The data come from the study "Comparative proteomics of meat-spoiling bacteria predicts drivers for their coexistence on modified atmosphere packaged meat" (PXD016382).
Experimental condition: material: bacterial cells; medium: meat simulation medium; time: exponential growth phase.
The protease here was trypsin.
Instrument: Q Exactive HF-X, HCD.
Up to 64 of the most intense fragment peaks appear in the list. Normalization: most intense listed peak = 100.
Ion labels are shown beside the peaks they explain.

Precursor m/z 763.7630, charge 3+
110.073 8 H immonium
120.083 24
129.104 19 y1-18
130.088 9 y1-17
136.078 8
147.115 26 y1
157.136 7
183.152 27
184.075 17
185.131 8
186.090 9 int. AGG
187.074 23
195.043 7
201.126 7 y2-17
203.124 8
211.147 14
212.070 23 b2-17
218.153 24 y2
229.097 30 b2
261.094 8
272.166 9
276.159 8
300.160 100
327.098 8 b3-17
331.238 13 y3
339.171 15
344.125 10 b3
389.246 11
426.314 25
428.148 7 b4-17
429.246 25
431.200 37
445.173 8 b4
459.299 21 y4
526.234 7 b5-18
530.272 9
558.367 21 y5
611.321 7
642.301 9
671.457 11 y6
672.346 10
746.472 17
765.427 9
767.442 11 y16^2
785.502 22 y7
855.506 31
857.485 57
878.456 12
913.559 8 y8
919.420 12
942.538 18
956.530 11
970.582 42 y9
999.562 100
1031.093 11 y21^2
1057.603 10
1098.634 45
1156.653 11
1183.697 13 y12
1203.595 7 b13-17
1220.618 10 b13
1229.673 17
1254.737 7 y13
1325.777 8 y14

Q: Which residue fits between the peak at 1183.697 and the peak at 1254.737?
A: The distance between the peaks is 71.040, which fits the residue mass of alanine (A), 71.037.

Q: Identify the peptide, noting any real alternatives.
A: NNDTVLVHAAAGGVGQNLVQIAK (prob. 99%)

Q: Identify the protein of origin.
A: Quinone oxidoreductase (BTBSAS_160049, A0A1D2L2M9, Brochothrix thermosphacta), residues 140 to 162.

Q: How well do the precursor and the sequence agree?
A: m/z calculated: 763.7485. Resulting error: +19.0 ppm.

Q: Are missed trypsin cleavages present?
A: None.